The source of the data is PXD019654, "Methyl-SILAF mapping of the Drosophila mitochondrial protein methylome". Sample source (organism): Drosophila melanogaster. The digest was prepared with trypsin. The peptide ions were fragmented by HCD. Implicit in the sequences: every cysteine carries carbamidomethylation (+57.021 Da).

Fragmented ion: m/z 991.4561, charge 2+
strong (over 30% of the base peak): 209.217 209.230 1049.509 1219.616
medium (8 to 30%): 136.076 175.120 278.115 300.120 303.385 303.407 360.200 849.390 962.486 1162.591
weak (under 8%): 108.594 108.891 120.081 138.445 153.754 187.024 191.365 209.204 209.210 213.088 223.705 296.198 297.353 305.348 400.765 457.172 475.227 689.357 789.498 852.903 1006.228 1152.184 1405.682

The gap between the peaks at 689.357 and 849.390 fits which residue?
A residue mass of 160.031, that of cysteine (C) with carbamidomethylation, matches the observed gap of 160.033.

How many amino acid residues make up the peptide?
The peptide is 17 residues long.

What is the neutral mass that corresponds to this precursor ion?
A neutral mass of 1980.898 Da follows from (m/z − 1.00728) × 2.

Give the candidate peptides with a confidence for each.
YNPDSWGLSICTIDGQR
Conf.: probable, 90%

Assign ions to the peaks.
175.120 -> y1 | 360.200 -> y3 | 475.227 -> y4 | 689.357 -> y6 | 849.390 -> y7 | 1049.509 -> y9 | 1162.591 -> y10 | 1219.616 -> y11 | 1405.682 -> y12 | 852.903 -> y15 2+ | 278.115 -> b2 | 300.120 -> int(PDS) | 136.076 -> imm(Y)

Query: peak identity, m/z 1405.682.
m/z 1405.682 is y12: the last 12 residues (WGLSICTIDGQR), charge 1+.

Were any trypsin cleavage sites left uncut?
Zero missed sites.

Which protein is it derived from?
glutaminase (Gls, Q1RL13), residues 235 to 251; it is shared, with other genes numbering 1.

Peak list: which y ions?
y1, y3, y4, y6, y7, y9, y10, y11, y12 and y15.